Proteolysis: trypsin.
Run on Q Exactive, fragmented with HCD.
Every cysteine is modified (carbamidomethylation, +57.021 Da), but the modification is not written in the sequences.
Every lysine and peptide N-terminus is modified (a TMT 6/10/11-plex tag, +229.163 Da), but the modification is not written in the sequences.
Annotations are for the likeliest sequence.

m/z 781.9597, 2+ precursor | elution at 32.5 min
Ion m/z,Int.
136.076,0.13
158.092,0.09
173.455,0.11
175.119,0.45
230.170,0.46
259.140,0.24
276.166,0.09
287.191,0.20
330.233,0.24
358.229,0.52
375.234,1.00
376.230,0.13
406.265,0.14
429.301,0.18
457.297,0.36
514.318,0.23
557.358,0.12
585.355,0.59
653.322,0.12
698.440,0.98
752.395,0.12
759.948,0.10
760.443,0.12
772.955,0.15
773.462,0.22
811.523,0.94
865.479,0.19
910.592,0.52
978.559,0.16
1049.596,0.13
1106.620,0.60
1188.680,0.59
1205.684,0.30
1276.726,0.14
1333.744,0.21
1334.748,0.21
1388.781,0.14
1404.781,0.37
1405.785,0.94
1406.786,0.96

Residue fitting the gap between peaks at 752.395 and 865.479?
The gap amounts to 113.084; the matching residue is leucine or isoleucine (L/I) at residue mass 113.084.

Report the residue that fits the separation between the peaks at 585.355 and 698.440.
The observed gap, 113.085, agrees with the residue mass of leucine or isoleucine (L/I), 113.084.

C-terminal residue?
The residue is arginine (R).

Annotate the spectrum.
- y1, 175.119
- y2, 276.166
- y3, 375.234
- y5, 653.322
- y6, 752.395
- y7, 865.479
- y8, 978.559
- y9, 1049.596
- y10, 1106.620
- y11, 1205.684
- y12, 1276.726
- b1, 287.191
- b2, 358.229
- b3, 457.297
- b4, 514.318
- b5, 585.355
- b6, 698.440
- b7, 811.523
- b8, 910.592
- b10, 1188.680
- y1-NH3, 158.092
- y2-NH3, 259.140
- a2, 330.233
- a3, 429.301
- a5, 557.358
- precursor-H2O 2+, 772.955
- immonium Y, 136.076
- whole tag, 230.170
- precursor-H2O 2+ iso1, 773.462

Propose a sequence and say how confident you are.
GAVGALLVYDVTR
Conf.: confident
Other possibilities: none

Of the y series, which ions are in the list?
y1, y2, y3, y5, y6, y7, y8, y9, y10, y11 and y12.

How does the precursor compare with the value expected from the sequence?
Compared with the calculated m/z (781.9588), the error amounts to +1.1 ppm.

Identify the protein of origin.
Ras-related protein RABA1b (RABA1B, Q39222), residues 85 to 97; number of other genes with the same peptide: 12.